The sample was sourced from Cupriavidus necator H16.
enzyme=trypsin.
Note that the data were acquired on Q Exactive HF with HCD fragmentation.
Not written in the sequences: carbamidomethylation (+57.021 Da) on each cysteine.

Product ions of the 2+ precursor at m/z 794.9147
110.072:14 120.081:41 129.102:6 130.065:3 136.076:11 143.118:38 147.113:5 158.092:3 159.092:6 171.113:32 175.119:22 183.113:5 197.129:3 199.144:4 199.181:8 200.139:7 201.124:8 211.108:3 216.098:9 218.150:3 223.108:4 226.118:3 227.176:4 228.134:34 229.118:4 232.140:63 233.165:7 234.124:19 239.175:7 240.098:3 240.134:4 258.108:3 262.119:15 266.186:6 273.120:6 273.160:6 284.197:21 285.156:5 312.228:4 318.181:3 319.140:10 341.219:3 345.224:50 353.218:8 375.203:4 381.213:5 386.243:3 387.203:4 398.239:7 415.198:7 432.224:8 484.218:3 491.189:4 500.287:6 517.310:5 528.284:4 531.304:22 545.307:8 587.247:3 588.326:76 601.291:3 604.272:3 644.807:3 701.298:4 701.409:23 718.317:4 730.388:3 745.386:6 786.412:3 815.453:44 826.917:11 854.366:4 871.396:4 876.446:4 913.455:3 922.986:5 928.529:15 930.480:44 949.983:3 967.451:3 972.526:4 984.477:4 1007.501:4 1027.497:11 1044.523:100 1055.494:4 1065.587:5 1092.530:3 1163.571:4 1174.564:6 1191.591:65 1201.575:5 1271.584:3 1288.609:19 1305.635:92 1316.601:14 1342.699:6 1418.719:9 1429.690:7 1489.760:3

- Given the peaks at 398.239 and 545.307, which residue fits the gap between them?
  Subtraction gives 147.068, which matches the residue mass of phenylalanine (F) (147.068).

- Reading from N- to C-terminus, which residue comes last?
  R = arginine.

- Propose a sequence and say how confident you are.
  GLINFNDNLGWLGR
Posterior probability: 99%

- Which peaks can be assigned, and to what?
  175.119: y(1)+
232.140: y(2)+
345.224: y(3)+
531.304: y(4)+
588.326: y(5)+
701.409: y(6)+
815.453: y(7)+
930.480: y(8)+
1044.523: y(9)+
1191.591: y(10)+
1305.635: y(11)+
1418.719: y(12)+
171.113: b(2)+
284.197: b(3)+
398.239: b(4)+
545.307: b(5)+
158.092: y(1)-NH3+
913.455: y(8)-NH3+
1027.497: y(9)-NH3+
1174.564: y(10)-NH3+
1288.609: y(11)-NH3+
644.807: y(11)-NH3++
266.186: b(3)-H2O+
381.213: b(4)-NH3+
528.284: b(5)-NH3+
871.396: b(8)-NH3+
984.477: b(9)-NH3+
143.118: a(2)+
517.310: a(5)+
199.181: internal LI-CO
200.139: internal IN-CO
227.176: internal LI
228.134: internal IN
234.124: internal NF-CO
262.119: internal NF
285.156: internal NLG
341.219: internal LIN
375.203: internal INF
491.189: internal NFND
120.081: immonium F
159.092: immonium W

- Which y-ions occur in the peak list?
  y1, y2, y3, y4, y5, y6, y7, y8, y9, y10, y11 and y12.

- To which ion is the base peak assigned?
  It is y(9)+ at m/z 1044.523: the last 9 residues (NDNLGWLGR), charge 1+.